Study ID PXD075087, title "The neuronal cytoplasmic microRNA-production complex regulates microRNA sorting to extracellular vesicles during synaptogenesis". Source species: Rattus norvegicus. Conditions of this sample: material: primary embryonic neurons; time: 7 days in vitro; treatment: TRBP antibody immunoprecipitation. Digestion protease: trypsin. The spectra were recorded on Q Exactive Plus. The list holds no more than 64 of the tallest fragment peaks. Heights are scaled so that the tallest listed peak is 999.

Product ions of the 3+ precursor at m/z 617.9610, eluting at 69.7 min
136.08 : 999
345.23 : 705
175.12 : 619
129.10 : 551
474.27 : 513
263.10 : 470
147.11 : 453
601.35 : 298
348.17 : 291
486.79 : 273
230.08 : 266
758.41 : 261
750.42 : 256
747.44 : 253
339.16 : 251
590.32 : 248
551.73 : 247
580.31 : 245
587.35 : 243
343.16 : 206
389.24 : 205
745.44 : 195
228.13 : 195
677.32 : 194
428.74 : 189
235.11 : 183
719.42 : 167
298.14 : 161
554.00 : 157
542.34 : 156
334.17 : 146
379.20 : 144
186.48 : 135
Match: HRDQGTYEDYLEGLR 90%
Mods: none
Theoretical neutral mass: 1850.8547 Da
Intensity explained: 44%
Bonds covered: 6 of 14
Source protein: Myosin light chain 6B like 1 (Myl6bl1, D3ZHA7)
Residues: 136-150
Precursor neutral mass: 1850.861 Da
Residues whose order the peaks leave open: H1-T6, Y7-D9, G13-L14
Peak identities:
136.08 : 999 [immonium Y]
345.23 : 705 [y3]
175.12 : 619 [y1]
129.10 : 551 [?]
474.27 : 513 [y4]
263.10 : 470 [?]
147.11 : 453 [?]
601.35 : 298 [?]
348.17 : 291 [b6++]
486.79 : 273 [?]
230.08 : 266 [?]
758.41 : 261 [?]
750.42 : 256 [y6]
747.44 : 253 [?]
339.16 : 251 [b6-H2O++]
590.32 : 248 [?]
551.73 : 247 [b9++]
580.31 : 245 [?]
587.35 : 243 [y5]
343.16 : 206 [?]
389.24 : 205 [?]
745.44 : 195 [?]
228.13 : 195 [?]
677.32 : 194 [b6-H2O]
428.74 : 189 [?]
235.11 : 183 [?]
719.42 : 167 [?]
298.14 : 161 [?]
554.00 : 157 [?]
542.34 : 156 [?]
334.17 : 146 [?]
379.20 : 144 [?]
186.48 : 135 [?]